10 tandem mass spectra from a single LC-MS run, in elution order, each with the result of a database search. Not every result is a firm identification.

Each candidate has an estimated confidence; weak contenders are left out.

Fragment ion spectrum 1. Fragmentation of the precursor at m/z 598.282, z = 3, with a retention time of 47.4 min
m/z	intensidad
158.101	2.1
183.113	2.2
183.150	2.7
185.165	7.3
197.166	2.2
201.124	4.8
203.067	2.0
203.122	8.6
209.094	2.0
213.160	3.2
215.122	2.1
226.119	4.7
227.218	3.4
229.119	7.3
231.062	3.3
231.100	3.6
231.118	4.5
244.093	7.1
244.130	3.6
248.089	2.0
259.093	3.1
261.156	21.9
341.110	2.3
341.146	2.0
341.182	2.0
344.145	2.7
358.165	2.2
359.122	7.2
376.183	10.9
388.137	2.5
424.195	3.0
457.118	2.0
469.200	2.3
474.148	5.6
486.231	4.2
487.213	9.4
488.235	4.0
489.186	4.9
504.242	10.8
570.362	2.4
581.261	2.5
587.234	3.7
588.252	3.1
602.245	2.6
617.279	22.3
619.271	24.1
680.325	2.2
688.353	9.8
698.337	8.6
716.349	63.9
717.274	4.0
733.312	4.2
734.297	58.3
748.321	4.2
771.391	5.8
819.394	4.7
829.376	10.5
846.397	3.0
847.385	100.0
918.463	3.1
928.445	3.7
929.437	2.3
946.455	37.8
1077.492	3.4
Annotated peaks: y2 = 261.16, y3 = 376.18, y4 = 504.24, y5 = 619.27, y6 = 734.30, y9 = 1077.49, b4 = 488.24, b5 = 617.28, b6 = 716.35, b7 = 847.39, b7^2 = 424.20, b8 = 946.46, y2-NH3 = 244.13, y4-H2O = 486.23, y4-NH3 = 487.21, y5-NH3 = 602.25, y6-NH3 = 717.27, b3-H2O = 341.18, b6-H2O = 698.34, b7-H2O = 829.38, b8-H2O = 928.45, b8-NH3 = 929.44, a6 = 688.35, a7 = 819.39, a8 = 918.46, VL-CO internal = 185.17, EV-CO internal = 201.12, DD-CO internal = 203.07, VM-CO internal = 203.12, VL internal = 213.16, EV internal = 229.12, DD internal = 231.06, TE internal = 231.10, VM internal = 231.12, DQ internal = 244.09, EE internal = 259.09, LDD internal = 344.15, EEV internal = 358.17, DDQ internal = 359.12, EEE internal = 388.14, DDQN[+0.9840] internal = 474.15, TEEE internal = 489.19
Peptide matches:
1) KTEEEVMVLDDQN[+0.9840]NK, almost certain
PTMs: deamidation on N13
Elemental formula: C73H121N19O31S
Monoisotopic mass: 1791.8197 Da
From protein: Myosin-9 isoform X1 (myh9b, A0AC58J082)

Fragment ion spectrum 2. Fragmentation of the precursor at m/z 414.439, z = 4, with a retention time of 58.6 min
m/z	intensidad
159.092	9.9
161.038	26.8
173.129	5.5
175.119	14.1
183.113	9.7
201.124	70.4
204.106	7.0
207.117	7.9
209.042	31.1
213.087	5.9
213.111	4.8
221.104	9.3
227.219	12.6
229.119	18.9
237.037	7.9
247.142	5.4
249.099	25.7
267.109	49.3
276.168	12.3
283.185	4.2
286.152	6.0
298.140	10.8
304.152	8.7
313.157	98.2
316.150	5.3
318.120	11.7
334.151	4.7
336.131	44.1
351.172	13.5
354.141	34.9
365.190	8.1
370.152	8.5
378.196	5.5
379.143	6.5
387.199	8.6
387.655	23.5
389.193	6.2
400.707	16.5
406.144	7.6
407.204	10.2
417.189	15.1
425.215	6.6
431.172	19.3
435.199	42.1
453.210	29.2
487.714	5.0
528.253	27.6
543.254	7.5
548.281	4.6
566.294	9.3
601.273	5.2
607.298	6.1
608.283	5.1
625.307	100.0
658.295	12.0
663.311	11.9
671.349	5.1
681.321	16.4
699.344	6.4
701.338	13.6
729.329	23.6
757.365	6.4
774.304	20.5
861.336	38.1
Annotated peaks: y1 = 175.12, y2 = 276.17, y3^2 = 207.12, y4 = 528.25, y5 = 625.31, y5^2 = 313.16, y6 = 774.30, y6^2 = 387.66, y7 = 861.34, y7^2 = 431.17, y8^2 = 487.71, b2 = 267.11, b3 = 354.14, b4 = 453.21, b5 = 566.29, b6 = 681.32, y5-H2O = 607.30, y5-NH3 = 608.28, y5-H2O^2 = 304.15, y6-NH3^2 = 379.14, b2-H2O = 249.10, b3-H2O = 336.13, b4-H2O = 435.20, b5-H2O = 548.28, b6-H2O = 663.31, a4 = 425.22, LS-CO internal = 173.13, LS-H2O internal = 183.11, LS internal = 201.12, SC[+45.9877]-CO internal = 209.04, PD internal = 213.09, LD internal = 229.12, SC[+45.9877] internal = 237.04, DLS-H2O internal = 298.14, DLS internal = 316.15
Peptide matches:
1) EHSVLDLSC[+45.9877]PDHTR, highly likely

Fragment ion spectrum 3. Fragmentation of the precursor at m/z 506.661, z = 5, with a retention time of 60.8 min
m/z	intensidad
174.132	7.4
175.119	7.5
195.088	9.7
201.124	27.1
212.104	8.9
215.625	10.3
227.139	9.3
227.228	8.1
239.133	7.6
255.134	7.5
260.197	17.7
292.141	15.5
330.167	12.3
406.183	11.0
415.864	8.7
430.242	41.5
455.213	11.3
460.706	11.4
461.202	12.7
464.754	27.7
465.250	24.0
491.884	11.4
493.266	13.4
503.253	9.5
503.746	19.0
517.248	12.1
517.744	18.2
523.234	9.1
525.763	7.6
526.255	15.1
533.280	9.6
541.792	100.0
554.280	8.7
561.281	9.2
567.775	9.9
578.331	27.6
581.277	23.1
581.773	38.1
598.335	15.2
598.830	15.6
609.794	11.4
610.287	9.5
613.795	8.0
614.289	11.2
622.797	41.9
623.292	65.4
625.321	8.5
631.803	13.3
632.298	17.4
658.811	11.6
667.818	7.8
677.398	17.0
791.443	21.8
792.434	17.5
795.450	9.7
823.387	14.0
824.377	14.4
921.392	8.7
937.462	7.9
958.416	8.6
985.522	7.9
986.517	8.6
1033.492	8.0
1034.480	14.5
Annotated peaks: y2 = 260.20, y5 = 578.33, y6 = 677.40, y7 = 791.44, y8^2 = 464.75, y9 = 985.52, y9^2 = 493.27, y10^2 = 541.79, y11^2 = 598.34, b2 = 201.12, b3 = 330.17, b8 = 921.39, b9 = 1034.48, b9^2 = 517.74, b10^2 = 581.77, b11^2 = 632.30, b12^2 = 667.82, y10-NH3^2 = 533.28, b11-H2O^2 = 623.29, b12-H2O^2 = 658.81, p-NH3^5 = 503.25, GH internal = 195.09, PGH internal = 292.14, PGHN internal = 406.18, y9 iso1 = 986.52
Peptide matches:
1) SIEMHHQ[+0.9840]GLQTALPGHNVGFNIK, about even
2) SIEMHHQGLQ[+0.9840]TALPGHNVGFNIK, less likely
3) SIEMHHQGLQTALPGHNVGFNIK with an M+1 precursor, less likely
From protein: Elongation factor 1-alpha (eef1a1l3, Q7ZWA1)

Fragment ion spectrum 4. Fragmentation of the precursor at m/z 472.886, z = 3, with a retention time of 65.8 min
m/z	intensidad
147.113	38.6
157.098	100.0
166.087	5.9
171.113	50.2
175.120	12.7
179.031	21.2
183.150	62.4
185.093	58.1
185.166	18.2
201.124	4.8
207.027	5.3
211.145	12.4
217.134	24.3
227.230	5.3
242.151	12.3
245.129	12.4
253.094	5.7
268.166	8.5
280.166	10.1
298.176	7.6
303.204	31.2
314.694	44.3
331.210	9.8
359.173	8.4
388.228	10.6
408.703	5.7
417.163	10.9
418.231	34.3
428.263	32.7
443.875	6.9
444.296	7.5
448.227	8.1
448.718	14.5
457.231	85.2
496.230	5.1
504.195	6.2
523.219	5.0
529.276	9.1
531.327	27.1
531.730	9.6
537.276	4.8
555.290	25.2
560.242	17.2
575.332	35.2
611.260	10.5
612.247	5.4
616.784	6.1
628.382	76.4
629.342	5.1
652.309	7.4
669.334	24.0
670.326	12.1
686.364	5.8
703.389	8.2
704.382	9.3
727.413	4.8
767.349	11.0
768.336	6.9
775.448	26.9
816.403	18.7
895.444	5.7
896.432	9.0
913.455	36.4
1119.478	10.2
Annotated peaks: y1 = 147.11, y3 = 303.20, y4 = 418.23, y5 = 555.29, y6 = 669.33, y7 = 816.40, y7^2 = 408.70, y8 = 913.46, y8^2 = 457.23, y9^2 = 531.73, y10 = 1119.48, y10^2 = 560.24, y11^2 = 616.78, y12^3 = 443.88, b2 = 185.09, b3 = 298.18, b5 = 504.20, y5-H2O = 537.28, y6-NH3 = 652.31, y8-H2O = 895.44, y8-NH3 = 896.43, y8-H2O^2 = 448.23, y8-NH3^2 = 448.72, y9-NH3^2 = 523.22, b3-H2O = 280.17, a2 = 157.10, IG internal = 171.11, GC[+45.9877]-CO internal = 179.03, PI-CO internal = 183.15, GC[+45.9877] internal = 207.03, PI internal = 211.15, PF-CO internal = 217.13, PF internal = 245.13, HD internal = 253.09, PIG internal = 268.17, PFN internal = 359.17, PIGC[+45.9877] internal = 417.16, PFNH internal = 496.23, PFNHD internal = 611.26
Peptide matches:
1) SPIGC[+45.9877]PFNHDGVK, highly likely

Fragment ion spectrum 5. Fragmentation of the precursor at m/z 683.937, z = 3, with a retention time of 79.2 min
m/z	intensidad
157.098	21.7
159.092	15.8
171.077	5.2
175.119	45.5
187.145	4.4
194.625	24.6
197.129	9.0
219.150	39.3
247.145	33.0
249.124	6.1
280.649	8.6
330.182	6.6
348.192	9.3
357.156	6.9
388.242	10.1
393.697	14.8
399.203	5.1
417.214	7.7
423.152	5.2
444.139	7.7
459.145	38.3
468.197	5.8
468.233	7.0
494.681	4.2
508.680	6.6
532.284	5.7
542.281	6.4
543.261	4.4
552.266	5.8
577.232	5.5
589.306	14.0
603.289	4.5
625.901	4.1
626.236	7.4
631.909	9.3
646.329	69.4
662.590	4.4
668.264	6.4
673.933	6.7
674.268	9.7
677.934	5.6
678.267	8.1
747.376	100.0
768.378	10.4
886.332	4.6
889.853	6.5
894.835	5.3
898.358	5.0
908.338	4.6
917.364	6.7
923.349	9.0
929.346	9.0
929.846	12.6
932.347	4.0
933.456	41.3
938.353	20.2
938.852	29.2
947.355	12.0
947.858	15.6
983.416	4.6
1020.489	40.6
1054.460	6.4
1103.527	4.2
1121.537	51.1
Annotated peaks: y1 = 175.12, y3 = 388.24, y3^2 = 194.63, y5^2 = 280.65, y7^2 = 393.70, y8^2 = 468.20, y17^2 = 947.36, y17^3 = 631.91, b2 = 157.10, b18^2 = 938.35, y5-H2O = 542.28, y5-NH3 = 543.26, y7-H2O = 768.38, y16-H2O^2 = 894.84, y17-NH3^2 = 938.85, b18-H2O^2 = 929.35, p-H2O^3 = 677.93, p-NH3^3 = 678.27, b18-H2O^2 iso1 = 929.85, y17^2 iso1 = 947.86
Peptide matches:
1) GVSGSC[+45.9877]NIDVVC[+45.9877]PEGDGRR and a calcium ion in place of two protons (+37.947 Da), position not fixed by the fragments, about even

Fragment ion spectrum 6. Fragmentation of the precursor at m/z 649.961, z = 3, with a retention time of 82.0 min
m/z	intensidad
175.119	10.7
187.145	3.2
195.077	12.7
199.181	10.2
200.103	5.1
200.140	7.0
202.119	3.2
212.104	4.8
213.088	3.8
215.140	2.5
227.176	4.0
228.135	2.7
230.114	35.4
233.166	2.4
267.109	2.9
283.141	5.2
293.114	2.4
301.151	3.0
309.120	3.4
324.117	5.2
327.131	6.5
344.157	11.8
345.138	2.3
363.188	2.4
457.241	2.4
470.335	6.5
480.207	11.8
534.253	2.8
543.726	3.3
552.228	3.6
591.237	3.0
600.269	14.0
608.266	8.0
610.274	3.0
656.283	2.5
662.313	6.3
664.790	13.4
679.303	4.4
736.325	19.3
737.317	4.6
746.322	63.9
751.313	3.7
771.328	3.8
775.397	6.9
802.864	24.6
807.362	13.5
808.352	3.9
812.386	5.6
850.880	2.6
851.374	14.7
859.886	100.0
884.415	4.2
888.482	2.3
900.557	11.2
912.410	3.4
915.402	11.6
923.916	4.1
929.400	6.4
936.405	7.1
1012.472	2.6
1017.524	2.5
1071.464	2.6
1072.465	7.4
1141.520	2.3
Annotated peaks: y1 = 175.12, y2 = 324.12, y4 = 480.21, y5 = 608.27, y6 = 679.30, y7 = 736.33, y8 = 807.36, y9 = 936.41, y12^2 = 664.79, y13^2 = 746.32, y14^2 = 802.86, y15^2 = 859.89, y16^2 = 923.92, b2 = 230.11, b3 = 344.16, b4 = 457.24, b6 = 771.33, b7 = 884.42, b8 = 1012.47, b9 = 1141.52, y5-NH3 = 591.24, y12-NH3^2 = 656.28, y13-H2O^2 = 737.32, y15-H2O^2 = 850.88, y15-NH3^2 = 851.37, y16-NH3^2 = 915.40, b2-H2O = 212.10, b2-NH3 = 213.09, b3-NH3 = 327.13, a2 = 202.12, AQ internal = 200.10, NI-CO internal = 200.14, NI internal = 228.14
Peptide matches:
1) TQNIYELQEAGAQGVC[+45.9877]R, carrying a sodium ion in place of a proton (+21.982 Da) at an undetermined site, about even

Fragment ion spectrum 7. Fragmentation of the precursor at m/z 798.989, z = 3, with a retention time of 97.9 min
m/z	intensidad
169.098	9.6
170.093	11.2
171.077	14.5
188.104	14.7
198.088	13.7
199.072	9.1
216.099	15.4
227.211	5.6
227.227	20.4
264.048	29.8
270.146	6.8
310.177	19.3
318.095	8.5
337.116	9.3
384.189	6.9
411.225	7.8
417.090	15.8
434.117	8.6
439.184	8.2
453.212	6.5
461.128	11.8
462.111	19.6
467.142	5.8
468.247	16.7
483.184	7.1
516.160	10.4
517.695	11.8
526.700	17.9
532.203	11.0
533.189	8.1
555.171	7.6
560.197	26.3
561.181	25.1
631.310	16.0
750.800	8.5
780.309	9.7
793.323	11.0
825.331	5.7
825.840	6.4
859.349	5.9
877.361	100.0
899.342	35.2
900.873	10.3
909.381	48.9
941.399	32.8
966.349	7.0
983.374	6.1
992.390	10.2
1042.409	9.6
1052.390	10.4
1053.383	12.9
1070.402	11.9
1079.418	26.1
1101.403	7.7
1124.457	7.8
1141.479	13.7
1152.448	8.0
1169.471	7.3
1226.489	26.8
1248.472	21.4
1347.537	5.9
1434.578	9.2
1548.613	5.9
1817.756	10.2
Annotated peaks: no ion series assigned
Peptide matches: unassigned

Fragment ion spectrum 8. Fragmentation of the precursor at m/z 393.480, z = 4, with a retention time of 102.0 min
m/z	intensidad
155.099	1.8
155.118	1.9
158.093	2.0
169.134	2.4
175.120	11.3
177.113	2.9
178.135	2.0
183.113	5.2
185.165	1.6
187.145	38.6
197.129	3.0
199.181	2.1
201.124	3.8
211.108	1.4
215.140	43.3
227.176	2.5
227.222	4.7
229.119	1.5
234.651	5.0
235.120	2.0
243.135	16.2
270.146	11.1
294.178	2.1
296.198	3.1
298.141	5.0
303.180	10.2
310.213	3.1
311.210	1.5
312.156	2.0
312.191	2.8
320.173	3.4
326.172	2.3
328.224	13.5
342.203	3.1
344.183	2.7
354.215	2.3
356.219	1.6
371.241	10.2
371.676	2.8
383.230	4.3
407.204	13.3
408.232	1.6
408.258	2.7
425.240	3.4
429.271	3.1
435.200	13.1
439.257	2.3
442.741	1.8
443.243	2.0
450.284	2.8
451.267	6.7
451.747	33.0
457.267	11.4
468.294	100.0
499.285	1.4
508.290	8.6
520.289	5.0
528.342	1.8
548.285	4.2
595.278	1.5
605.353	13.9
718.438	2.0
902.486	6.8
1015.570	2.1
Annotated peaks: y1 = 175.12, y3 = 371.24, y4 = 468.29, y4^2 = 234.65, y5 = 605.35, y5^2 = 303.18, y6 = 718.44, y8 = 902.49, y8^2 = 451.75, y9 = 1015.57, y9^2 = 508.29, b2 = 215.14, b3 = 328.22, b4 = 457.27, y1-NH3 = 158.09, y3-NH3 = 354.22, y4-H2O = 450.28, y4-NH3 = 451.27, y8-H2O^2 = 442.74, y9-H2O^2 = 499.29, b2-H2O = 197.13, b3-H2O = 310.21, b4-H2O = 439.26, a2 = 187.15, a4 = 429.27, S[-18.0106]L-CO internal = 155.12, S[-18.0106]L internal = 183.11, LL-CO internal = 199.18, EV-CO internal = 201.12, EV-H2O internal = 211.11, LL internal = 227.18, EV internal = 229.12, HP internal = 235.12, LE internal = 243.14, LDS[-18.0106] internal = 298.14, S[-18.0106]LH internal = 320.17, LEV internal = 342.20, LLE internal = 356.22, DS[-18.0106]LH internal = 435.20, y8-H2O^2 iso1 = 443.24
Peptide matches:
1) TLLEVLDS[-18.0106]LHPPVR, about even
2) TLLEVLD[-18.0106]SLHPPVR, about even
Positional isomers that this scan does not fully resolve.
From protein: Elongation factor 1-alpha (eef1a1l3, Q7ZWA1)

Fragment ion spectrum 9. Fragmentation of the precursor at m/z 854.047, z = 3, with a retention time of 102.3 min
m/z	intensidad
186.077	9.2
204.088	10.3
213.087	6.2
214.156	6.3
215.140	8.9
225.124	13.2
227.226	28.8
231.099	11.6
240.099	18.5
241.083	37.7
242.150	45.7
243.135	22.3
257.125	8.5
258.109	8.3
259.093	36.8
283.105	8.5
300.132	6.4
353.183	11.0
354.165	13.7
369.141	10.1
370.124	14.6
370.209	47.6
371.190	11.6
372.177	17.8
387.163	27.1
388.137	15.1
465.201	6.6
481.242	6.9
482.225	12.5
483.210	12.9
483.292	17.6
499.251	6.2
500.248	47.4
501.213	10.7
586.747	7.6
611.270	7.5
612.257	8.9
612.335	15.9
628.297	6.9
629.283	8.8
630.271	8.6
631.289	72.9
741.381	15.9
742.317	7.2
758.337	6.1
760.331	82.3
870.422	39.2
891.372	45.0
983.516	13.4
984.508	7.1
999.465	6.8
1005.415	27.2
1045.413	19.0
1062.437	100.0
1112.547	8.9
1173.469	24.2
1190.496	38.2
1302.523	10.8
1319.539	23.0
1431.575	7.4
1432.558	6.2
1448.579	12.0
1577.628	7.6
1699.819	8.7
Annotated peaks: y3 = 387.16, y4 = 500.25, y5 = 631.29, y6 = 760.33, y7 = 891.37, y8 = 1005.42, y9 = 1062.44, y10 = 1190.50, y11 = 1319.54, y12 = 1448.58, y13 = 1577.63, b2 = 242.15, b3 = 370.21, b4 = 483.29, b5 = 612.34, b6 = 741.38, b7 = 870.42, b9 = 1112.55, y6-H2O = 742.32, y9-NH3 = 1045.41, y10-NH3 = 1173.47, y10-H2O^2 = 586.75, y11-NH3 = 1302.52, b2-NH3 = 225.12, b3-NH3 = 353.18, a2 = 214.16, LE-CO internal = 215.14, EE-CO internal = 231.10, EQ-H2O internal = 240.10, EE-H2O internal = 241.08, LE internal = 243.14, QQ internal = 257.13, EQ internal = 258.11, EE internal = 259.09, QGN internal = 300.13, LEE-H2O internal = 354.17, EEE-H2O internal = 370.12, LEE internal = 372.18, EEE internal = 388.14, QQLE internal = 499.25
Peptide matches:
1) IQQLEEELEEEQGNMEMLN[-17.0265]DR, more likely than not

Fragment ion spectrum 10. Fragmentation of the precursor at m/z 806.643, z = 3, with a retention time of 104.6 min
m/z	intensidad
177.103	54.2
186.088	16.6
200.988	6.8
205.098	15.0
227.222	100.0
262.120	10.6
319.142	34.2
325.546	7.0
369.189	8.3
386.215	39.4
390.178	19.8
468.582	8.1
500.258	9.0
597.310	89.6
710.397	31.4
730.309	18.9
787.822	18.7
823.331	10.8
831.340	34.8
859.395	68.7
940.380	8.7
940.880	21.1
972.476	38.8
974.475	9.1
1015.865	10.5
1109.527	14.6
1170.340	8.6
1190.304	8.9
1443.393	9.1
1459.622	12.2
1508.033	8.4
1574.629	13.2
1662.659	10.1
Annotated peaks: y4 = 386.22, y5 = 500.26, y6 = 597.31, y7 = 710.40, y8 = 859.40, y9 = 972.48, y10 = 1109.53, y14 = 1459.62, y14^2 = 730.31, y15 = 1574.63, y15^2 = 787.82, y16^2 = 831.34, y18^2 = 940.38, b2 = 205.10, b3 = 319.14, b4 = 390.18, y4-NH3 = 369.19, a2 = 177.10, NA internal = 186.09, FN internal = 262.12
Peptide matches:
1) GFNAC[+45.9877]SMSN[+0.9840]GGC[+45.9877]SHLC[+45.9877]LPNPGGR, highly likely
From protein: Uncharacterized protein si:dkey-88l16.3 isoform X1 (si:dkey-88l16.3, A0AC58GLH5)

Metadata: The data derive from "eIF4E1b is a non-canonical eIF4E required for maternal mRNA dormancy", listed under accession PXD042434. The sample was obtained from Danio rerio. Enzyme used for proteolysis: trypsin. Tandem mass spectra were obtained by HCD.